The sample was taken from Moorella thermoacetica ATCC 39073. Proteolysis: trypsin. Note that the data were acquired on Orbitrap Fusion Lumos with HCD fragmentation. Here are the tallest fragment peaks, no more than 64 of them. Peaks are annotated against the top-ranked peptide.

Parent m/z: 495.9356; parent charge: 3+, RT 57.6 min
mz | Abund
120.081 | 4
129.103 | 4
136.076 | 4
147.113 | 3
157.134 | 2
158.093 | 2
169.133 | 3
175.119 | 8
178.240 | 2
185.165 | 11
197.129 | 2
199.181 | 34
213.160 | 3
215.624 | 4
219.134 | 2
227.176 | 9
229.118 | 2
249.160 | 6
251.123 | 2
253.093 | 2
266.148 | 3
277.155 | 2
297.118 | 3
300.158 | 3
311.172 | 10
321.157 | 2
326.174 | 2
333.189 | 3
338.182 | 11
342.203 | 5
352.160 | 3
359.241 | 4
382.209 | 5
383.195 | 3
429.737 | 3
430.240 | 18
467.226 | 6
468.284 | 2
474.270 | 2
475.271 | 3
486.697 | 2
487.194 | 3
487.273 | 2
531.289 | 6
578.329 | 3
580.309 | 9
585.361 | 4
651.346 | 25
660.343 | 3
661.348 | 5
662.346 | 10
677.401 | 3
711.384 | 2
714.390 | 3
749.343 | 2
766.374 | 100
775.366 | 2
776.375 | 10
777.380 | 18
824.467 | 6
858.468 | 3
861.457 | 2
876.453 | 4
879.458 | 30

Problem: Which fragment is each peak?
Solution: 175.119 = y1, 333.189 = y3, 430.240 = y4, 215.624 = y4^2, 531.289 = y5, 266.148 = y5^2, 227.176 = b2, 578.329 = b5, 677.401 = b6, 824.467 = b7, 158.093 = y1-17, 199.181 = a2, 352.160 = internal VHD, 120.081 = imm(F)

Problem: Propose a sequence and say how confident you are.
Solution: ILVHDVFMTPSAR [99%]

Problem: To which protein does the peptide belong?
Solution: Anaerobic dimethyl sulfoxide reductase, A subunit, DmsA/YnfE (Moth_1386, Q2RIP0), residues 503 to 515; the same sequence is also encoded elsewhere (other genes: 1).